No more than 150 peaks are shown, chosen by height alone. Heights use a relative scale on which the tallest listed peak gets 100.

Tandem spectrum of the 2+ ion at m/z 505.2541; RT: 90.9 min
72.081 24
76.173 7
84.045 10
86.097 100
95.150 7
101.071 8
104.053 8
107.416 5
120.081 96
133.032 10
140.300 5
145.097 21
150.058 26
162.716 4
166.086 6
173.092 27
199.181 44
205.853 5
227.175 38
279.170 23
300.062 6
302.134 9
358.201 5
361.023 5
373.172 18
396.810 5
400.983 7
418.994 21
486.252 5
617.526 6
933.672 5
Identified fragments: 72.081 (imm(V)), 84.045 (imm(E-H2O)), 86.097 (imm(L/I)), 101.071 (imm(Q)), 104.053 (imm(M)), 120.081 (imm(F)), 145.097 (a2), 150.058 (y1), 173.092 (b2), 302.134 (b3), 373.172 (b4), 486.252 (b5)
Rank 1: TAEAIVQFM (near certain)
PTMs: none | Molecular formula: C45H72N10O14S | Precursor mass error: -1.4 ppm | Matched intensity: 62% | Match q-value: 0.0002 | From protein: Protein disulfide-isomerase (PDI1, P17967) | Organism: Saccharomyces cerevisiae | Order not fixed by the main ion series: T1-A2, V6-F8

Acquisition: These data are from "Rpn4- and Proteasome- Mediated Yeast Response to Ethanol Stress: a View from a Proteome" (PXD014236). The origin of the sample is Saccharomyces cerevisiae. The sample: medium: YPD. Digestion was done with trypsin. Measured on Q Exactive HF.